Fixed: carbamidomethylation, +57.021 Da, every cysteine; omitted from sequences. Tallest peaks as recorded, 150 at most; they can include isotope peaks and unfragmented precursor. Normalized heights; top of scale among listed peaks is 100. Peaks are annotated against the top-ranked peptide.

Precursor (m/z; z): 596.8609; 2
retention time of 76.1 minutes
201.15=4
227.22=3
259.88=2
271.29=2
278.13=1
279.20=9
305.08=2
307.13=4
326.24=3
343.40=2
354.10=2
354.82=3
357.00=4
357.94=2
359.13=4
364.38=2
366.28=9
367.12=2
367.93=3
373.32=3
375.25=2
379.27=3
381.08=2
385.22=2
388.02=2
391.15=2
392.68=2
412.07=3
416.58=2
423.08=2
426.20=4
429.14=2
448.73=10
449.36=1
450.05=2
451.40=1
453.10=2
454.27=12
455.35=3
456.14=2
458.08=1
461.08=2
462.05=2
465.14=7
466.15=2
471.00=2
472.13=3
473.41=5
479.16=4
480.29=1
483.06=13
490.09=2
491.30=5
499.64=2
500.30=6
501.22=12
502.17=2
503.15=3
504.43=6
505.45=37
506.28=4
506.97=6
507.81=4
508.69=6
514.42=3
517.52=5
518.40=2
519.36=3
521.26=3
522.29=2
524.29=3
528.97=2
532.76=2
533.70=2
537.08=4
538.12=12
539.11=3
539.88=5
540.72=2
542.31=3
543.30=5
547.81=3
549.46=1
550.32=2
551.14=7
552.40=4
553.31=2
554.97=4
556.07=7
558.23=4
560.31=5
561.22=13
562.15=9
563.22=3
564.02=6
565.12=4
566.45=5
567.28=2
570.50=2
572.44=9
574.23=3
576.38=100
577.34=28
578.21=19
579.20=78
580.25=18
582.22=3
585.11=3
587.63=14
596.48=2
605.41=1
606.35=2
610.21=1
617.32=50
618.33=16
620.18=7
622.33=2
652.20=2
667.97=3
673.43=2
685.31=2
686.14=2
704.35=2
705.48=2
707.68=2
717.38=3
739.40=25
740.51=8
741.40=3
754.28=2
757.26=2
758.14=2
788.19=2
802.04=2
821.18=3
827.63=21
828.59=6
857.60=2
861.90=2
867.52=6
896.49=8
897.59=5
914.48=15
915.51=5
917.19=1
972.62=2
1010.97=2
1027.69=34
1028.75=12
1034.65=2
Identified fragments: 279.20 y2+, 366.28 y3+, 576.38 y5+, 739.40 y6+, 867.52 y7+, 227.22 b2+, 326.24 b3+, 454.27 b4+, 617.32 b5+, 827.63 b7+, 914.48 b8+, 1027.69 b9+, 587.63 precursor-H2O++, 367.12 y3+ isotope, 455.35 b4+ isotope, 577.34 y5+ isotope, 618.33 b5+ isotope, 740.51 y6+ isotope, 828.59 b7+ isotope, 915.51 b8+ isotope, 1028.75 b9+ isotope
Leading candidate: LIVQYPLSLF
ID confidence: less likely, 25%
Runners-up: IIVQYPLSLF - less likely, 25%; IIVQYPISLF - less likely, 25%; LIVQYPISLF - less likely, 25%
Mass alone cannot separate the I and L versions.
Neutral mass: 1191.707 Da

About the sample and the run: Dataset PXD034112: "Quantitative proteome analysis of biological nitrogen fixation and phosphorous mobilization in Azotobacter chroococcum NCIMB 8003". Sample details: organism: Azotobacter chroococcum; strain: NCIMB 8003; material: cells. Proteolysis was carried out with trypsin. Measured on Orbitrap Fusion (CID). Fragment m/z values are accurate only to about 0.5.